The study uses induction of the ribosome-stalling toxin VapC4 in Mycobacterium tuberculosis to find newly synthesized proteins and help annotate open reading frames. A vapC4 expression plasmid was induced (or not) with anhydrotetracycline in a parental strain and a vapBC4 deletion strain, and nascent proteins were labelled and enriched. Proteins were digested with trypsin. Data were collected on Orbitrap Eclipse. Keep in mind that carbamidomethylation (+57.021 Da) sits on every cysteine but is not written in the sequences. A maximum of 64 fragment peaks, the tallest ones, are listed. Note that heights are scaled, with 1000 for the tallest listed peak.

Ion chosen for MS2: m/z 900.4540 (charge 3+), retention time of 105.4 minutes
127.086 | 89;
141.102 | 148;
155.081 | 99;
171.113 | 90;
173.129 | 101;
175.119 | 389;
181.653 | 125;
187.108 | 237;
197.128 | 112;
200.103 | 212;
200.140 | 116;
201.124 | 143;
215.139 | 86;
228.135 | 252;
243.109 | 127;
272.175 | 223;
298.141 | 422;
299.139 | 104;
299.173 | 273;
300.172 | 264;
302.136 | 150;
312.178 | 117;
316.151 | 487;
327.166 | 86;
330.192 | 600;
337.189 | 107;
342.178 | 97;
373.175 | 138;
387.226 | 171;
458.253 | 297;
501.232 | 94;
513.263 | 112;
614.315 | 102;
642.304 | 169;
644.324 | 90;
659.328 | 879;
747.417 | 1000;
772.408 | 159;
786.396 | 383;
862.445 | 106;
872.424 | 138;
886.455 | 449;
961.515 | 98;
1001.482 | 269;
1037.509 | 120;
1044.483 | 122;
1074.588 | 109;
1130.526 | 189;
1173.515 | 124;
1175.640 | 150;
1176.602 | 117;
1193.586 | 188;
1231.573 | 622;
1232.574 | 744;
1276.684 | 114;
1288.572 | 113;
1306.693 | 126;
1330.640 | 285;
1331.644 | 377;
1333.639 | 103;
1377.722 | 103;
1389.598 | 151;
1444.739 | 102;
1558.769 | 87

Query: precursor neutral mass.
Take the m/z, subtract 1.00728, multiply what remains by 3, and you get 2698.340 Da.

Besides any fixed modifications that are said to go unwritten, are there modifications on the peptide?
Negative.

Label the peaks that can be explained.
659.328 (y5) | 1232.574 (y10+i) | 1231.573 (y10) | 316.151 (b3) | 886.455 (y7) | 298.141 (b3-H2O) | 175.119 (y1) | 1331.644 (y11+i) | 1330.640 (y11) | 299.173 (internal VAQ) | 1001.482 (y8) | 1130.526 (y9) | 642.304 (y5-NH3) | 772.408 (y6) | 302.136 (internal SDV) | 201.124 (b2) | 373.175 (internal SDVA) | 312.178 (y2) | 614.315 (b6) | 173.129 (a2) | 342.178 (internal VQN)

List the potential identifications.
LSDVAQVAMVQNLVTEDNLPSYHR
Chance of being right: 99%

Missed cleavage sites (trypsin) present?
No, none.

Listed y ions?
y1, y2, y5, y6, y7, y8, y9, y10 and y11.

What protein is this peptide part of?
Putative acyl-[acyl-carrier-protein] desaturase DesA1 (desA1, P9WNZ7), residues 61 to 84.